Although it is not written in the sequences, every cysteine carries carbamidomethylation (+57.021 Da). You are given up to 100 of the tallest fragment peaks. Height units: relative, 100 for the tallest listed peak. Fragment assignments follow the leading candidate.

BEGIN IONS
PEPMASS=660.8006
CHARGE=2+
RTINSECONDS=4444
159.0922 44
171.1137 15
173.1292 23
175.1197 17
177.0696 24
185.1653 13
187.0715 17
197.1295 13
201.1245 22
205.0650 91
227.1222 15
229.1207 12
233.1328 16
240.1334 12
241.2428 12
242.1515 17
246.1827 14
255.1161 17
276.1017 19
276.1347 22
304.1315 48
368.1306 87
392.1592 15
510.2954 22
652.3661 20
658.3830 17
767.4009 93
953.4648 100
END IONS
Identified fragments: y8 at 953.4648, y7 at 767.4009, b2 at 205.0650, b3 at 368.1306, b3-CH4SO at 304.1315, immonium W at 159.0922, a2 at 177.0696, internal TV-CO at 173.1292, internal TV at 201.1245, y4 at 510.2954, y6 at 652.3661, internal DA at 187.0715, y2 at 246.1827
What it could be:
* M[+15.9949]GYWDAAYTVK, almost certain, 99%
Mods: oxidation on M1; Monoisotopic mass: 1319.5856 Da; Mass error: +0.8 ppm; Explained intensity: 72%; Backbone bonds with an ion: 6 of 10; Protein match: Ribulose bisphosphate carboxylase large chain (rbcL, A0T0N6); Protein positions: 26-36

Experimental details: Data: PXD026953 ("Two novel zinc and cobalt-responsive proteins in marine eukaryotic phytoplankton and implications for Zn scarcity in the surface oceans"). Conditions of this sample: organism: Thalassiosira pseudonana; strain: CCMP1335; material: whole cells; treatment: cobalt added (no zinc); time: log phase; medium: EDTA-buffered trace metal seawater medium. Digestion: trypsin. Instrument for these spectra: Q Exactive.